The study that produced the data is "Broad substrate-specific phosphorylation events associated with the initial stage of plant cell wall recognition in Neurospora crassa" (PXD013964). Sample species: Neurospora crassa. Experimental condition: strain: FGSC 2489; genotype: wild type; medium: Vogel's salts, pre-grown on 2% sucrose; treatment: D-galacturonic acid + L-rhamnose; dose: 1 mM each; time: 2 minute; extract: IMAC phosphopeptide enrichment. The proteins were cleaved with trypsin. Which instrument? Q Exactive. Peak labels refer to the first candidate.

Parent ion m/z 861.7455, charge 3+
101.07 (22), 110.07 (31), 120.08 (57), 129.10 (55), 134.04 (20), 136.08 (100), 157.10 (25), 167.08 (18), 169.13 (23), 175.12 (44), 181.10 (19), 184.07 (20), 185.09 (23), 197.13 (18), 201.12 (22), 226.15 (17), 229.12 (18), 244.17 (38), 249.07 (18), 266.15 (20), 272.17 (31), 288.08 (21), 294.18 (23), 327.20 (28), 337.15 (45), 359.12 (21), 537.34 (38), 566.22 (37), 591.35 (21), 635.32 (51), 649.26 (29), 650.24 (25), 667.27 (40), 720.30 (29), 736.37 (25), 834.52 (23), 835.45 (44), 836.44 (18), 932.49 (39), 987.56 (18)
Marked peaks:
* 244.17 = y2
* 635.32 = y5
* 736.37 = y6
* 932.49 = y8
* 337.15 = b3
* 566.22 = b5
* 667.27 = b6
* 129.10 = y1-H2O
* 226.15 = y2-H2O
* 327.20 = y3-H3PO4
* 537.34 = y5-H3PO4
* 834.52 = y8-H3PO4
* 649.26 = b6-H2O
* 650.24 = b6-NH3
* 720.30 = b7-H2O
* 181.10 = a2
* 288.08 = internal GDD
* 359.12 = internal AGDD
* 101.07 = immonium Q
Sequences that fit:
1. (-17.03)-QPQNDTAEAGDDLIISPVTPLT(+79.97)PK | 0.90
Modifications: cyclisation to pyroglutamate on the N-terminus and phosphorylation on T22 | Monoisotopic mass: 2582.2153 Da | Bonds covered: 7 of 23 | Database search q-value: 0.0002 | Source protein: Uncharacterized protein (NCU07192, Q1K5V2) | Protein's organism: Neurospora crassa